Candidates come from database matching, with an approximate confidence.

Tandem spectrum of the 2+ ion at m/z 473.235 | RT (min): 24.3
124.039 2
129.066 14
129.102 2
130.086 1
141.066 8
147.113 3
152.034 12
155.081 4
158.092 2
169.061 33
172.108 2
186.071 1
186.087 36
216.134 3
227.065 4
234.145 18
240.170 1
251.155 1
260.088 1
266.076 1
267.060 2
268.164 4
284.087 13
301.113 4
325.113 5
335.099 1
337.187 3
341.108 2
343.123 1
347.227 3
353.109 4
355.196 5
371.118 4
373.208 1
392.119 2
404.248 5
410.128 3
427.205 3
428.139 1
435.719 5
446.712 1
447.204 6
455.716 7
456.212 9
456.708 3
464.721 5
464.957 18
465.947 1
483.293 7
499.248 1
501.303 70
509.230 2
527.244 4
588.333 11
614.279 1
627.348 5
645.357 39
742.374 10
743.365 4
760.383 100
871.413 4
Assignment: GQDGSPGLSK
Posterior probability: 99%
Molecular formula: C38H64N12O16; Protein: Glycine N-methyltransferase (GNMT, Q14749); Residues: 231-240; Organism: Homo sapiens; Measured neutral mass: 944.455 Da; Order taken from the database: G1-Q2
Fragment annotation: y1-18 (129.102), y1-17 (130.086), y1 (147.113), internal PG (155.081), a2 (158.092), b2-17 (169.061), b2 (186.087), y2-18 (216.134), y2 (234.145), y5(2+) (251.155), internal DGS (260.088), internal PGL (268.164), b3-17 (284.087), b3 (301.113), b4-17 (341.108), y3 (347.227), internal SPGL (355.196), y4 (404.248), b5-17 (428.139), y9-18(2+) (435.719), p-17(2+) (464.721), y5-18 (483.293), y5 (501.303), y6 (588.333), y7-18 (627.348), y7 (645.357), y8-18 (742.374), y8 (760.383), y9-17 (871.413)

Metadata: Taxonomy: Homo sapiens. Tandem mass spectra were obtained by HCD.